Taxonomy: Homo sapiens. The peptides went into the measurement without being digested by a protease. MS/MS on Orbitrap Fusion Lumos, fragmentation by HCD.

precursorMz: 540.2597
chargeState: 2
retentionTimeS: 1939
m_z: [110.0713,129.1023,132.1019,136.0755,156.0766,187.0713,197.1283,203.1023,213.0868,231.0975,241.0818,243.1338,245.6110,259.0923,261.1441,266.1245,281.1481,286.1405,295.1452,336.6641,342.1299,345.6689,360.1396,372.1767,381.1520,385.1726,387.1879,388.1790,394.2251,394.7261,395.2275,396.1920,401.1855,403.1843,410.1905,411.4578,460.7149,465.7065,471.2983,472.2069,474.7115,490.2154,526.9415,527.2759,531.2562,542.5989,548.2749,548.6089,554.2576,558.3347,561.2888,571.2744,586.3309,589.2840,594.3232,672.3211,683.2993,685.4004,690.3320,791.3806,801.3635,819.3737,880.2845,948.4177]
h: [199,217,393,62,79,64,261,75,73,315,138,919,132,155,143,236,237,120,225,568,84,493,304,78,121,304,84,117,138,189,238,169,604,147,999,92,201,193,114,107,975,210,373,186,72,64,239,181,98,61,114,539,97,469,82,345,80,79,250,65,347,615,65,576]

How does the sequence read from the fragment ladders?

Precursor: m/z 540.2597; charge: 2+; neutral mass: 1078.505 Da.

Start at 1.007 (a proton) and follow the b series from the N-terminus:
b2 266.1245: +265.1172 = tentatively H + Q, order unknown
b3 403.1843: +137.0598 = H
b4 490.2154: +87.0311 = S
b5 589.2840: +99.0686 = V
b6 690.3320: +101.0480 = T
b7 819.3737: +129.0417 = E
b8 948.4177: +129.0440 = E
The gap from the last b ion to the whole peptide (MH+, less water) is 113.08, which corresponds to L/I

Together the steps give <gap 265.1172>HSVTEEL, with each open stretch written as its mass. Any L could be I.

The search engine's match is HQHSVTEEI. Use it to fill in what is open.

265.1172 = HQ (calculated 265.117)
Whole peptide: calculated 1078.504 Da, measured 1078.505.

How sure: 99%
Annotation: 132.1019 (y1); 261.1441 (y2); 266.1245 (b2); 403.1843 (b3); 490.2154 (b4); 245.6110 (b4 2+); 589.2840 (b5); 295.1452 (b5 2+); 690.3320 (b6); 345.6689 (b6 2+); 819.3737 (b7); 410.1905 (b7 2+); 948.4177 (b8); 474.7115 (b8 2+); 243.1338 (y2-H2O); 372.1767 (y3-H2O); 385.1726 (b3-H2O); 472.2069 (b4-H2O); 571.2744 (b5-H2O); 286.1405 (b5-H2O 2+); 672.3211 (b6-H2O); 336.6641 (b6-H2O 2+); 801.3635 (b7-H2O); 401.1855 (b7-H2O 2+); 465.7065 (b8-H2O 2+); 561.2888 (a5); 791.3806 (a7); 531.2562 (p-H2O 2+); 203.1023 (int(TE-CO)); 213.0868 (int(TE-H2O)); 231.0975 (int(TE)); 241.0818 (int(EE-H2O)); 259.0923 (int(EE)); 342.1299 (int(TEE-H2O)); 360.1396 (int(TEE)); 110.0713 (H immonium)